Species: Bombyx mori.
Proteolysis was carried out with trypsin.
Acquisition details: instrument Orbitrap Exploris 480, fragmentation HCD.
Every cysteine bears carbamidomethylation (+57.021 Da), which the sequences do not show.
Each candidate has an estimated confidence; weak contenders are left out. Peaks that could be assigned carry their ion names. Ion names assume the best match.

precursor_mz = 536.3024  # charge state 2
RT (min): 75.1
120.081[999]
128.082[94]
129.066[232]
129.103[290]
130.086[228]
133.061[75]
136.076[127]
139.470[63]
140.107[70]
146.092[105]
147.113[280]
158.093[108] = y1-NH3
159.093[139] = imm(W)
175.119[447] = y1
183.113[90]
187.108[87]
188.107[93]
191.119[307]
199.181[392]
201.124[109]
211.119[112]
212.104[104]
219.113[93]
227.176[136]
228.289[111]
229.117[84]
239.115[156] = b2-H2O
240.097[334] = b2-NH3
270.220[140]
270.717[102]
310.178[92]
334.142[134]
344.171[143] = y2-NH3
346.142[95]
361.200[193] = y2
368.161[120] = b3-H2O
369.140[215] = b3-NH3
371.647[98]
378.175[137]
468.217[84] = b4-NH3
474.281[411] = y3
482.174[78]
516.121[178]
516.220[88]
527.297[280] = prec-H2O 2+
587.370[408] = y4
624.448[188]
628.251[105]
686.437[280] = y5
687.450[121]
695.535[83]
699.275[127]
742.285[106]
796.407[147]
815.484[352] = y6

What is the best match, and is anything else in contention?
QQEVILWR (very strong)

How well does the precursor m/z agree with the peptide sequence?
Compared with the calculated m/z (536.3009), the error amounts to +2.8 ppm.